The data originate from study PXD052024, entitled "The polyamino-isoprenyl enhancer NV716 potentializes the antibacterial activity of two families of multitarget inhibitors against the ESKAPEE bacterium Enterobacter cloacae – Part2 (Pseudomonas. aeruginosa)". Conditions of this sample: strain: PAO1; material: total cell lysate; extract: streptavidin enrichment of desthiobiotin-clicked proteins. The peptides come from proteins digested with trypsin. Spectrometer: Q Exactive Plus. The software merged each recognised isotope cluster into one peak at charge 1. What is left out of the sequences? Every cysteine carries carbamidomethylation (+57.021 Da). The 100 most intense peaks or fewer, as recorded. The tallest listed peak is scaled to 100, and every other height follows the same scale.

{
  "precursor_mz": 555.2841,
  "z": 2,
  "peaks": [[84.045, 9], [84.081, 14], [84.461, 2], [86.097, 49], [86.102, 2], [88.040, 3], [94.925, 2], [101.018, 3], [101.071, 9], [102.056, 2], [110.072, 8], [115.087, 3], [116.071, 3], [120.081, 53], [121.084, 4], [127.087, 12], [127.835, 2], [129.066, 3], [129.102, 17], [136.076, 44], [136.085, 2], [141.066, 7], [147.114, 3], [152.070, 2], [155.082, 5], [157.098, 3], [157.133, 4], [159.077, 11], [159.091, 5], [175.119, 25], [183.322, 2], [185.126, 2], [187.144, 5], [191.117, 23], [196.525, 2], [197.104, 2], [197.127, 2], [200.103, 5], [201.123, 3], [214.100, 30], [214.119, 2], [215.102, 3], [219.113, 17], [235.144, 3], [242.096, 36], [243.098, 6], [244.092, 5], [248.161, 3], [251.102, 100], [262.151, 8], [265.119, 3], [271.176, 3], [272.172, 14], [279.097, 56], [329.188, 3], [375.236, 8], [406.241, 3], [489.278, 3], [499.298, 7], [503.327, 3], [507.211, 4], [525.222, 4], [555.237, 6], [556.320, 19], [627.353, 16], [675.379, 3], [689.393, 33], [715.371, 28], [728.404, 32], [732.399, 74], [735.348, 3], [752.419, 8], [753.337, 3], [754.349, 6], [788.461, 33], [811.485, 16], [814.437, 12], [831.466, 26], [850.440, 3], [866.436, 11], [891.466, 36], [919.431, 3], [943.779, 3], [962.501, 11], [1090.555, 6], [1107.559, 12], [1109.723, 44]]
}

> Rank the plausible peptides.
FAYTQNLPR, 90%

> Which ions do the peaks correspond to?
84.045 [Imm-Q-17] | 86.097 [Imm-L/I] | 101.071 [Imm-Q] | 120.081 [Imm-F] | 121.084 [Imm-F 13C] | 136.076 [Imm-Y] | 175.119 [y(1)] | 191.117 [a(2)] | 219.113 [b(2)] | 272.172 [y(2)] | 499.298 [y(4)] | 627.353 [y(5)] | 728.404 [y(6)] | 891.466 [y(7)] | 962.501 [y(8)]